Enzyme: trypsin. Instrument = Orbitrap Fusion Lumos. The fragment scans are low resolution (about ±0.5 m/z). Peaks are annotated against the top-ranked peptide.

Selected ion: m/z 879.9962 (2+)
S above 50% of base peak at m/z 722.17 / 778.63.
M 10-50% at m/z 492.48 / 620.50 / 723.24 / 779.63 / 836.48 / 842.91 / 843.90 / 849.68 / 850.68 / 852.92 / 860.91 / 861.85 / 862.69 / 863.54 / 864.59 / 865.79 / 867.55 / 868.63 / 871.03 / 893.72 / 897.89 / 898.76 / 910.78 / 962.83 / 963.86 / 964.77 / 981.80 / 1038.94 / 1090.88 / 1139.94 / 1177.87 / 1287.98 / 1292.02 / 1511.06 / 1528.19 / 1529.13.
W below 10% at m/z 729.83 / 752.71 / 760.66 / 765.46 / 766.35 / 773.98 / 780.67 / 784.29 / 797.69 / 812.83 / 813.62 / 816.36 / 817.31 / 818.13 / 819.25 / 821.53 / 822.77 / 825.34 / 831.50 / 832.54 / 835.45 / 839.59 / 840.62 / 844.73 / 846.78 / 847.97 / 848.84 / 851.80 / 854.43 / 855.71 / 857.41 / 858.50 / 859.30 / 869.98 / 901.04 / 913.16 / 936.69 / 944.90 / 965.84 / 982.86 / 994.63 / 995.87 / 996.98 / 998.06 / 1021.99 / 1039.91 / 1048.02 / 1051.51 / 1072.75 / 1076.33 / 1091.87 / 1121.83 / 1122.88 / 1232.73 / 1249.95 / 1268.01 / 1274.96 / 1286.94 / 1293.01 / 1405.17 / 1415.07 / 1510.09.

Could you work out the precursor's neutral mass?
1757.978 Da. Working: subtract the proton mass 1.00728 from the m/z, then multiply by 2.

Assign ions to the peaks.
* 492.48 = y4
* 620.50 = y5 +Q
* 778.63 = y7 +GT
* 849.68 = y8 +A
* 962.83 = y9 +L
* 1090.88 = y10 +Q
* 1177.87 = y11 +S
* 1292.02 = y12 +N
* 797.69 = b8
* 910.78 = b9 +L
* 981.80 = b10 +A
* 1038.94 = b11 +G
* 1139.94 = b12 +T
* 1268.01 = b13 +Q
* 1415.07 = b14 +F
* 1528.19 = b15 +I
* 760.66 = y7-H2O
* 1072.75 = y10-H2O
* 1274.96 = y12-NH3
* 893.72 = b9-NH3
* 964.77 = b10-NH3
* 1121.83 = b12-H2O
* 1249.95 = b13-H2O
* 1510.09 = b15-H2O
* 1511.06 = b15-NH3
* 850.68 = y8 iso1
* 963.86 = y9 iso1
* 965.84 = b10-NH3 iso1
* 982.86 = b10 iso1
* 1039.91 = b11 iso1
* 1091.87 = y10 iso1
* 1293.01 = y12 iso1
* 1529.13 = b15 iso1

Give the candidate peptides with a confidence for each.
* VIAALNSQLAGTQFIGR: 99%

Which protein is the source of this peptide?
Germin-like protein (SELMODRAFT_428138, D8T1V7), residues 168 to 184.

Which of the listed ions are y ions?
y4, y5, y7, y8, y9, y10, y11 and y12.

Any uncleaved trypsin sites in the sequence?
Count: 0.

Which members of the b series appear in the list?
b8, b9, b10, b11, b12, b13, b14 and b15.